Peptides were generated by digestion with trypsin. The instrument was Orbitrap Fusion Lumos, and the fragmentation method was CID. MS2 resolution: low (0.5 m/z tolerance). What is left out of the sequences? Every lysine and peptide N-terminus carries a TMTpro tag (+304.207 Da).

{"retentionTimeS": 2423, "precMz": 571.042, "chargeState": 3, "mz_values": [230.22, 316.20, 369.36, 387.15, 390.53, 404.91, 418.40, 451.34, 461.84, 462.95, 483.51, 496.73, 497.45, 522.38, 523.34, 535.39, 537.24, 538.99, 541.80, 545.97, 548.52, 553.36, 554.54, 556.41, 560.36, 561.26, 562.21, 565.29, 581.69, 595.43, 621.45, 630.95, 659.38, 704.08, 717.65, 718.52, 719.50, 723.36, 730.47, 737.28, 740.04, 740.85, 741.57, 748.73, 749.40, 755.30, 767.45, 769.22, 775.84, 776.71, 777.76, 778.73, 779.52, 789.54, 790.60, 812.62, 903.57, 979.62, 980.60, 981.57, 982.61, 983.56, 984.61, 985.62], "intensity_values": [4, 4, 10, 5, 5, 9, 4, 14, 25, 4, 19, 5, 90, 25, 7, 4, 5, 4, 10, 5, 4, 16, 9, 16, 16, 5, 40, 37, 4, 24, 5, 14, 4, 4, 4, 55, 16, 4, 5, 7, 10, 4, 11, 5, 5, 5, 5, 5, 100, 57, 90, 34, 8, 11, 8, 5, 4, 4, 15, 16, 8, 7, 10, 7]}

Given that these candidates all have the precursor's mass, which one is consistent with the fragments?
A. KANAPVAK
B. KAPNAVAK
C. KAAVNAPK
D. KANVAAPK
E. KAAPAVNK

KANAPVAK, labeled A.

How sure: 99%
What each peak is:
497.45  b4++
718.52  y4+
565.29  precursor-H2O+++
522.38  y2+
461.84  b3++
595.43  b6++
719.50  y4+ isotope
451.34  y1+
630.95  b7++
789.54  y5+
369.36  b1++
404.91  b2++
523.34  y2+ isotope
545.97  b5++
621.45  y3+
903.57  y6+